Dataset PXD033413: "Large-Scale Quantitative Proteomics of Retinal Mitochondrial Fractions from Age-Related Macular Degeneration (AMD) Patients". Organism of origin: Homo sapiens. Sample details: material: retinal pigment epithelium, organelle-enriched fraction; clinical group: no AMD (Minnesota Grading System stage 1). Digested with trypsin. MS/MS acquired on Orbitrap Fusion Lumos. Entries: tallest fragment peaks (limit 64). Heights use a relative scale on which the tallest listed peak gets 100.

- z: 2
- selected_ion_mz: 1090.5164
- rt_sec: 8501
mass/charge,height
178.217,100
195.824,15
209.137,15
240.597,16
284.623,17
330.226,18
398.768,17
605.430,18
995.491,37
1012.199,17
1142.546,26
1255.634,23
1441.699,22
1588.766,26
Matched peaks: y9 995.491 | y10 +F 1142.546 | y11 +L 1255.634 | y13 +GE 1441.699 | y14 +F 1588.766
Leading candidate: YAEDIFGELFTQANTFASR
Match probability: 90%
Alternative assignments: none
Modified residues: none
Elemental formula: C99H142N24O32
Theoretical neutral mass: 2179.0222 Da
Share of listed intensity explained: 37%
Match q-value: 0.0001
Species: Homo sapiens
Observed mass: 2179.018 Da
Order taken from the database: Y1-I5, G7-E8, T11-R19